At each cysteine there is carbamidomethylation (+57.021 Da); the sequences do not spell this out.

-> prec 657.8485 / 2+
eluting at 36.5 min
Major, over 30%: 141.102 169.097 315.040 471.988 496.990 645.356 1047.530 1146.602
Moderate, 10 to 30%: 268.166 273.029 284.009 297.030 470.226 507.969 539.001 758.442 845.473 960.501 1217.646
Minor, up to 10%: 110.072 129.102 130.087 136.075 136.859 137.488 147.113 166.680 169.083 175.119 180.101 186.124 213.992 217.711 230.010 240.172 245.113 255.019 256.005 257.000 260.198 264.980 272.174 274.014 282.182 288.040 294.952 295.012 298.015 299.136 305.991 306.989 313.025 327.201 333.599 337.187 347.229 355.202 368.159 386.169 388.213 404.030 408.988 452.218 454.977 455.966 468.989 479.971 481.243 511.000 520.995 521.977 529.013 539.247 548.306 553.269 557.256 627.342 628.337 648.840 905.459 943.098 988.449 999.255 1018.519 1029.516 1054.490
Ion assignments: 169.10 b2; 1047.53 y10; 645.36 y6; 141.10 a2; 1146.60 y11; 268.17 b3; 845.47 y8; 960.50 y9; 1217.65 y12; 758.44 y7; 470.23 b5; 355.20 b4; 129.10 y1-H2O; 147.11 y1; 337.19 b4-H2O; 627.34 y6-H2O; 327.20 a4; 628.34 y6-NH3; 548.31 y5; 386.17 PSNS internal; 347.23 y3; 1029.52 y10-H2O; 648.84 p-H2O 2+; 299.14 PSN internal; 557.26 b6; 260.20 y2; 539.25 b6-H2O; 452.22 b5-H2O; 240.17 a3; 130.09 y1-NH3
Best candidate: PAVSDSLPSNSLK
Certainty: very high
Chemical formula: C56H95N15O21
Calculated monoisotopic mass: 1313.6827 Da
Precursor mass error: -0.2 ppm
Cleavages seen: 11 of 12
Protein: Dual specificity mitogen-activated protein kinase kinase 5 (MAP2K5, Q13163)
Position in protein: 134-146
Species: Homo sapiens
Neutral mass: 1313.682 Da
Order not fixed by the main ion series: S9-N10

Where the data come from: The sample material stems from Homo sapiens. The technique used to fragment the peptides was HCD.